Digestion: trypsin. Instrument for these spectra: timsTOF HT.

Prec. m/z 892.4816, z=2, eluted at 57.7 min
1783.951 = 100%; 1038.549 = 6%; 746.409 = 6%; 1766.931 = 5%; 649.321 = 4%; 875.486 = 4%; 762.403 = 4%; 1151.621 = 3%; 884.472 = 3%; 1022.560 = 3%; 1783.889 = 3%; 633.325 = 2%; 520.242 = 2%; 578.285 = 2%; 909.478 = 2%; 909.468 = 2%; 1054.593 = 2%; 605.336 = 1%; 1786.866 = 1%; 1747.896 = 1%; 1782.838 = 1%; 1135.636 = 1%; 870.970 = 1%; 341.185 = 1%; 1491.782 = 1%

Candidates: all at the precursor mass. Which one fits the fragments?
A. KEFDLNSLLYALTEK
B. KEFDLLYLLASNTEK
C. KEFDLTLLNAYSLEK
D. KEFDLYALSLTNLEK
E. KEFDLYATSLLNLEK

KEFDLLYLLASNTEK, candidate B. Series b and y, matched ions: 3 for A, 12 for B, 3 for C, 3 for D and 3 for E.

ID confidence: very high
Interpreted peaks:
* 1783.951 = precursor
* 1038.549 = y9
* 746.409 = b6
* 649.321 = y6
* 875.486 = y8
* 762.403 = y7
* 1151.621 = y10
* 1022.560 = b8
* 633.325 = b5
* 520.242 = b4
* 578.285 = y5
* 909.468 = b7
* 1135.636 = b9
* 1491.782 = b13-NH3